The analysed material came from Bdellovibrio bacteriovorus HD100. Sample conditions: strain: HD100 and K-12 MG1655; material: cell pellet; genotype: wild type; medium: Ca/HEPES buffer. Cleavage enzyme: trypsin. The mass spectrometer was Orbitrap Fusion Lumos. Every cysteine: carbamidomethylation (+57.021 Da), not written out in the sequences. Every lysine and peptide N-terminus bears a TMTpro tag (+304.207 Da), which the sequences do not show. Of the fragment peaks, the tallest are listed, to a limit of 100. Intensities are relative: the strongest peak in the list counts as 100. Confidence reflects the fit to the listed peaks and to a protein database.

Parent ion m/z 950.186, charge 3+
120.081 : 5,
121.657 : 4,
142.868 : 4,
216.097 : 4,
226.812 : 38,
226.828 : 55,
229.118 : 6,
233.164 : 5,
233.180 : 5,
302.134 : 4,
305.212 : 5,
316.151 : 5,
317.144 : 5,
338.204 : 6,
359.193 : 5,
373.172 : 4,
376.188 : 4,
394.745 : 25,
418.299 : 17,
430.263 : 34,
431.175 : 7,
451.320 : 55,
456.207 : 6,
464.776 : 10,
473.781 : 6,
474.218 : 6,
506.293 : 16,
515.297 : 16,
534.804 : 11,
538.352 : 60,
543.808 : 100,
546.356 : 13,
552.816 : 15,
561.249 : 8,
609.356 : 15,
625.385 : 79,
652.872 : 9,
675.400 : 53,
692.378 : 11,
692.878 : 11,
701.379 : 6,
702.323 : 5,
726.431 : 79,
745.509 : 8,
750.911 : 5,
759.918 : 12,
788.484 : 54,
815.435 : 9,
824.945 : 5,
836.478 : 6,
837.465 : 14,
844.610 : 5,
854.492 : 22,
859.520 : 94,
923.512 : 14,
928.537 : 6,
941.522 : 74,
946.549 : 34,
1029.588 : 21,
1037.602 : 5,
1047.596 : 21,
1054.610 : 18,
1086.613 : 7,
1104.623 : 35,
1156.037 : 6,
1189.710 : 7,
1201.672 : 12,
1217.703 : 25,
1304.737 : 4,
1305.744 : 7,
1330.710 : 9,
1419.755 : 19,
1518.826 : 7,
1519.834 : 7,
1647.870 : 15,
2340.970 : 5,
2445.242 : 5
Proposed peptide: LQELASTGLSDVEFLSQTSSK
Chance of being right: 0.99
Close rivals: none
Elemental formula: C112[13C]14H208N26[15N]4O43; Intensity explained: 65%; Bond coverage: 20 of 20; Protein match: DNA repair protein RecN (recN, Q6MII4); Taxon: Bdellovibrio bacteriovorus; Precursor neutral mass: 2847.536 Da; Stretches of unproven order: none
Fragment matches:
120.081: imm F
216.097: internal-SQ
229.118: internal-VE
302.134: internal-SDV
305.212: intact tag
316.151: internal-LSD
317.144: internal-SQT
359.193: internal-STGL
373.172: internal-GLSD
376.188: internal-VEF
418.299: b1
431.175: internal-SDVE
451.320: y1
538.352: y2
546.356: b2
625.385: y3
675.400: b3
726.431: y4
788.484: b4
836.478: y5-H2O
837.465: y5-NH3
854.492: y5
859.520: b5
923.512: y6-H2O
928.537: b6-H2O
941.522: y6
946.549: b6
1029.588: b7-H2O
1047.596: b7
1054.610: y7
1086.613: b8-H2O
1104.623: b8
1189.710: a9
1201.672: y8
1217.703: b9
1304.737: b10
1330.710: y9
1419.755: b11
1518.826: b12
1519.834: b12 13C
1647.870: b13